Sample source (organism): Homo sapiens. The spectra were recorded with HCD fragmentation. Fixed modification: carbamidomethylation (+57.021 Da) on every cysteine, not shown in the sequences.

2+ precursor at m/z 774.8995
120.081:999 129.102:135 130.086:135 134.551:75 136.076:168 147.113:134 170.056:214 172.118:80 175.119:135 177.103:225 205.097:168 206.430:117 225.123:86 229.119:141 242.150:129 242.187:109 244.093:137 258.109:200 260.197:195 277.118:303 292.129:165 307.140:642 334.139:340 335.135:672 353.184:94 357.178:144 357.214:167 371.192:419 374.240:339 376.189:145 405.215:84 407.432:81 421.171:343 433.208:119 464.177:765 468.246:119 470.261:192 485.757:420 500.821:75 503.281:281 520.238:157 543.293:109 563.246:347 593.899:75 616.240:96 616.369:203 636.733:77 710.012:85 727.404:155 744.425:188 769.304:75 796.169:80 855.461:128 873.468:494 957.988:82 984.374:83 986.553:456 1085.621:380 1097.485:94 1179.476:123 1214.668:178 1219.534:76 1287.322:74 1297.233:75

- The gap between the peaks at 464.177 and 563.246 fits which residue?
  Observed 99.069, residue mass 99.068, matched to valine (V).

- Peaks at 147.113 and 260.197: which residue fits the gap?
  With a residue mass of 113.084, leucine or isoleucine (L/I) matches the gap of 113.084.

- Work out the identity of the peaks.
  [(120.081, "F immonium"), (129.102, "y(1)-H2O"), (130.086, "y(1)-NH3"), (147.113, "y(1)"), (170.056, "b(2)-H2O"), (177.103, "internal GF-CO"), (205.097, "internal GF"), (229.119, "internal EV"), (242.150, "internal QI"), (242.187, "y(2)-H2O"), (244.093, "internal EN"), (258.109, "internal EQ"), (260.197, "y(2)"), (277.118, "internal FE"), (307.140, "a(3)"), (334.139, "internal GFE"), (335.135, "b(3)"), (353.184, "internal IEQ-H2O"), (357.178, "internal IEN"), (357.214, "y(3)-NH3"), (371.192, "internal IEQ"), (374.240, "y(3)"), (376.189, "internal FEV"), (433.208, "internal GFEV"), (464.177, "b(4)"), (470.261, "internal VIEQ"), (503.281, "y(4)"), (563.246, "b(5)"), (616.369, "y(5)"), (727.404, "y(6)-NH3"), (744.425, "y(6)"), (855.461, "y(7)-H2O"), (873.468, "y(7)"), (986.553, "y(8)"), (1085.621, "y(9)"), (1214.668, "y(10)")]

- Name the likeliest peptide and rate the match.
  1) [Carbamyl]-SGFEVIEQIENLK (99%)

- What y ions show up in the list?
  y1, y2, y3, y4, y5, y6, y7, y8, y9 and y10.